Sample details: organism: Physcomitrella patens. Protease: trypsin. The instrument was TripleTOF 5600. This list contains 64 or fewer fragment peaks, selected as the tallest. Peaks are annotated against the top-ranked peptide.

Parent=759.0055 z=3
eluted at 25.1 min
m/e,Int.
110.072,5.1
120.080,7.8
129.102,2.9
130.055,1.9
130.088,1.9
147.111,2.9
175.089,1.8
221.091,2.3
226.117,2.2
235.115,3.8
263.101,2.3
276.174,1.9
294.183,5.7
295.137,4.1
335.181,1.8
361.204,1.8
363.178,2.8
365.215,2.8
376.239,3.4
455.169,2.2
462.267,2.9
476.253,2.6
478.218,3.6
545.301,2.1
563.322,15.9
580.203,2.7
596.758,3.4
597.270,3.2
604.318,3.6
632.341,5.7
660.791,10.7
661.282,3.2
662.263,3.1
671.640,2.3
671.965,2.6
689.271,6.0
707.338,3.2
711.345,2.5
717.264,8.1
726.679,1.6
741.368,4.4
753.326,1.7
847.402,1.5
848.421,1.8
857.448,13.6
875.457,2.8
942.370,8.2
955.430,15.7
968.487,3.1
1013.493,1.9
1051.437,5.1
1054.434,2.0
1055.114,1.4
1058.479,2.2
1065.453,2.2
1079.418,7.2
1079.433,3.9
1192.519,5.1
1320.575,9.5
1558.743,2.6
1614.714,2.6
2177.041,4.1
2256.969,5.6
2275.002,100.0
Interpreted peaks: {"1320.575": "b12", "120.080": "F immonium", "689.271": "b6-NH3", "1192.519": "b11", "1051.437": "a10", "1079.433": "b10", "478.218": "y8++", "129.102": "y1-H2O", "147.111": "y1", "476.253": "b4", "1065.453": "y9-H2O", "130.088": "y1-NH3", "753.326": "precursor-NH3+++"}
Assignment: NTLFDDC(cam)AAALQSC(cam)FDGELK
Reliability: likely, 75%
Neutral mass: 2273.995 Da